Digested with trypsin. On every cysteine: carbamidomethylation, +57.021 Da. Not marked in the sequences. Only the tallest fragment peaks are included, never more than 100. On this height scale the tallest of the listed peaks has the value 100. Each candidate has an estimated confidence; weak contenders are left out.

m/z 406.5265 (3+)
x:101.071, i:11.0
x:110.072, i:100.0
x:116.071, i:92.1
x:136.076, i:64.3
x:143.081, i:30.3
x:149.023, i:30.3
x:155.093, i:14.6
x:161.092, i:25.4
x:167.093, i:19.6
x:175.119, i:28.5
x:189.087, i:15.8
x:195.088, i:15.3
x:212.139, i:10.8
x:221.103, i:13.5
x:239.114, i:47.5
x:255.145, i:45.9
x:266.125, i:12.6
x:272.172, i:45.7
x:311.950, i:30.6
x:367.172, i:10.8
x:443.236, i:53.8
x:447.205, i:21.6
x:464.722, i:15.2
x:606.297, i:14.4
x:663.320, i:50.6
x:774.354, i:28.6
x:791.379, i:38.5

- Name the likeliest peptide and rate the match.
  STTHQGYGNPR
Confidence: confident, 99%

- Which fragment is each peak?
  imm(Q) (101.071), imm(H) (110.072), imm(Y) (136.076), a2 (161.092), y1 (175.119), b2 (189.087), internal TH-H2O (221.103), internal TH (239.114), y2-NH3 (255.145), internal HQ (266.125), y2 (272.172), internal THQ (367.172), y4 (443.236), y8^2 (464.722), y5 (606.297), y6 (663.320), y7-NH3 (774.354), y7 (791.379)